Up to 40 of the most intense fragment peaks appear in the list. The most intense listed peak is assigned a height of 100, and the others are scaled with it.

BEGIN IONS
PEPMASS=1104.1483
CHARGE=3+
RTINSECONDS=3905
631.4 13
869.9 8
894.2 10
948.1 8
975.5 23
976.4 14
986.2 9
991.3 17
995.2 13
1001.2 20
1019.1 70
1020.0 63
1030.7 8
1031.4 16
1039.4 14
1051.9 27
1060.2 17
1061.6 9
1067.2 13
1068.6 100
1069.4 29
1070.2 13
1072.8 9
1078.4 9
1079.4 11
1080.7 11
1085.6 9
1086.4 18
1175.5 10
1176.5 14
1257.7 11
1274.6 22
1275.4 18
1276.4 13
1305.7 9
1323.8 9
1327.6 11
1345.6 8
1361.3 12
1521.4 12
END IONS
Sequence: [+57.0215]-GVNSC[+57.0215]QQC[+57.0215]LAVSPVC[+57.0215]AWC[+57.0215]SDETLSQGSPR
ID confidence: 35%
Lower-ranked matches: n/a
Precursor neutral mass: 3309.423 Da
Ion assignments: y6 631.4; y17^2+ 975.5; b8 991.3; y18^2+ 1019.1; y19^2+ 1068.6; b9-18 1086.4; b10 1175.5; y11 1176.5; b11 1274.6; b11 iso1 1275.4

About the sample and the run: Enzyme: trypsin. Frag. method: CID. Fragment tolerance: 0.5 m/z.